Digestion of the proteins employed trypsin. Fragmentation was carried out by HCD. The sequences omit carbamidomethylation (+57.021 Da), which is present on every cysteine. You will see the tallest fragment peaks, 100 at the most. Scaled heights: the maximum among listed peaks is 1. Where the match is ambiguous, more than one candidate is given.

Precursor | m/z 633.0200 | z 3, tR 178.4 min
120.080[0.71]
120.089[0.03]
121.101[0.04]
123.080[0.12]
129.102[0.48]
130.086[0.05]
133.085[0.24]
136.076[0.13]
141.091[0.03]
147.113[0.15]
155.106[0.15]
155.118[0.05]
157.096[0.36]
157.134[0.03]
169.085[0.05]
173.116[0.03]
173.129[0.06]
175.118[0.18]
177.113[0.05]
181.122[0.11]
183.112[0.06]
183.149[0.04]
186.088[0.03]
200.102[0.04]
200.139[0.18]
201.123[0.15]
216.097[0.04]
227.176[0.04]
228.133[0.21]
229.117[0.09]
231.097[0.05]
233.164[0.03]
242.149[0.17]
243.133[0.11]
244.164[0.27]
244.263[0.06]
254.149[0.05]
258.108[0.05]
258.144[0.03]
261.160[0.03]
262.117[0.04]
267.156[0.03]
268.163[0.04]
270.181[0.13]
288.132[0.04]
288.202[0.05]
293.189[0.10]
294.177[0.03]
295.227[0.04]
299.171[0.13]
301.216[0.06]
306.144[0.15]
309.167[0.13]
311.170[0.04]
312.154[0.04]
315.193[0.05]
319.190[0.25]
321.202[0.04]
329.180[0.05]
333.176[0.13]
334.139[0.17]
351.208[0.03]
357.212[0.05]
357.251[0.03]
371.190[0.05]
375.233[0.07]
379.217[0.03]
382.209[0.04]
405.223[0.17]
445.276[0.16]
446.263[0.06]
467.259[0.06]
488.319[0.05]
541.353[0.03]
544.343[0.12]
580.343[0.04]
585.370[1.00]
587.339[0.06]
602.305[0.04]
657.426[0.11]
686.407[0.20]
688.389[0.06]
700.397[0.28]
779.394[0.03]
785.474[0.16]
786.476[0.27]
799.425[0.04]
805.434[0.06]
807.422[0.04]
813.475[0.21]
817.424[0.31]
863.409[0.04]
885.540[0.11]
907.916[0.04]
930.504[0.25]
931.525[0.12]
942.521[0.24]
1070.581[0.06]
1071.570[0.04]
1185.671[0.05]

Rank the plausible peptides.
(+43.01)-ILQSLSAAQELDPLTVR
Confidence in the match: 90%
Other candidates: none

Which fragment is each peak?
585.370 → y5+
129.102 → a1+
157.096 → b1+
700.397 → y6+
942.521 → y8+
813.475 → y7+
175.118 → y1+
270.181 → b2+
293.189 → y5++
375.233 → y3+
1070.581 → y9+
467.259 → b4-H2O+
805.434 → y15-H2O++
329.180 → internal LQS
488.319 → y4+
371.190 → internal QEL
311.170 → internal LQS-H2O
580.343 → b5-H2O+